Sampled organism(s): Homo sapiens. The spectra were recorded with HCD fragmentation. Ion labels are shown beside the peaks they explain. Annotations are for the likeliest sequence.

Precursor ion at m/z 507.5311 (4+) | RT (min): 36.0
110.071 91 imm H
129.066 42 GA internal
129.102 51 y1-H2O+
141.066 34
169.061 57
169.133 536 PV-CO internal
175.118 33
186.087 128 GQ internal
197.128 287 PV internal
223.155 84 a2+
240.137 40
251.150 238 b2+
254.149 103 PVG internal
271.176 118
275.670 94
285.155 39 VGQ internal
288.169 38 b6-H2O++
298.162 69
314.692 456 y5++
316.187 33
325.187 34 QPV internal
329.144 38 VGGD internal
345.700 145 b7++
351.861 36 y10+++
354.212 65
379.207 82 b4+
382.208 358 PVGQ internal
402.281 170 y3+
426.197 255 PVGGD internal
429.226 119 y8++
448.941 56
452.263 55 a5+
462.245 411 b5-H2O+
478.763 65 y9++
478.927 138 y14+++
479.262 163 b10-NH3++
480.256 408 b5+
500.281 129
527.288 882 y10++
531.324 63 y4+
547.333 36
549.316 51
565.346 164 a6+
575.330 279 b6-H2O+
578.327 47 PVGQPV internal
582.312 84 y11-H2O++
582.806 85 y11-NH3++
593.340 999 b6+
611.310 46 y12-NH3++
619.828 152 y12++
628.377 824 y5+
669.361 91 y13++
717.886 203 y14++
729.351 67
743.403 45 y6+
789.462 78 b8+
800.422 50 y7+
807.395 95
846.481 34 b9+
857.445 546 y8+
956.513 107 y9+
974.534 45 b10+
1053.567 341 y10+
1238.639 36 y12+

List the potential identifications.
HLGATLPVGQPVGGDPEVRK
Match confidence: 0.99
Not ruled out: nothing close

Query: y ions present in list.
y3, y4, y5, y6, y7, y8, y9, y10, y12, y13 and y14.

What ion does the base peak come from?
At m/z 593.340 the ion is b6+, which denotes the first 6 residues (HLGATL), charge 1+.

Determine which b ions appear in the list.
b2, b4, b5, b6, b7, b8, b9 and b10.